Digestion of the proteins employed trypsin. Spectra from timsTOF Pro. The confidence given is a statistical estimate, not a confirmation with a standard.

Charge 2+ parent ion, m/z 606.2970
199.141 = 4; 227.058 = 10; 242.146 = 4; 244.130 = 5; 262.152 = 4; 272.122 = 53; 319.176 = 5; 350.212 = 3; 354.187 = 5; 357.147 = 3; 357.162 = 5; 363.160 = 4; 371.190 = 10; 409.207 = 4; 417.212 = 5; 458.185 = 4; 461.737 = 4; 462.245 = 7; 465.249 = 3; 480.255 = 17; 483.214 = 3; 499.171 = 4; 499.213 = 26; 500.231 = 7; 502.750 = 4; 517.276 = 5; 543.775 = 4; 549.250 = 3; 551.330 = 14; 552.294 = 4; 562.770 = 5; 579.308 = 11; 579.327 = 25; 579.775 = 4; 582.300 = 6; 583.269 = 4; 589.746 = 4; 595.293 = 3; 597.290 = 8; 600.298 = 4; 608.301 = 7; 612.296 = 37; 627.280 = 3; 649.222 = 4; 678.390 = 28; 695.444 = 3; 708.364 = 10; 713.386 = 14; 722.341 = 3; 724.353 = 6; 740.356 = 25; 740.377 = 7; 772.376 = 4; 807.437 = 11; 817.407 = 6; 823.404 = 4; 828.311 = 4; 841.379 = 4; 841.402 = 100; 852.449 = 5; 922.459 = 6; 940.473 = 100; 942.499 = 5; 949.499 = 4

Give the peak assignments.
mz,ion
244.130,a3
272.122,b3
371.190,b4
417.212,b8-NH3²⁺
461.737,y8-H2O²⁺
480.255,TQLH internal
499.213,y4
583.269,b6-NH3
597.290,parent-H2O²⁺
600.298,b6
612.296,y5
713.386,b7
722.341,y6-H2O
740.356,y6
823.404,y7-H2O
841.402,y7
922.459,y8-H2O
940.473,y8
949.499,b9

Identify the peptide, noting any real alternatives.
DGVVTQLHVED, probability 0.99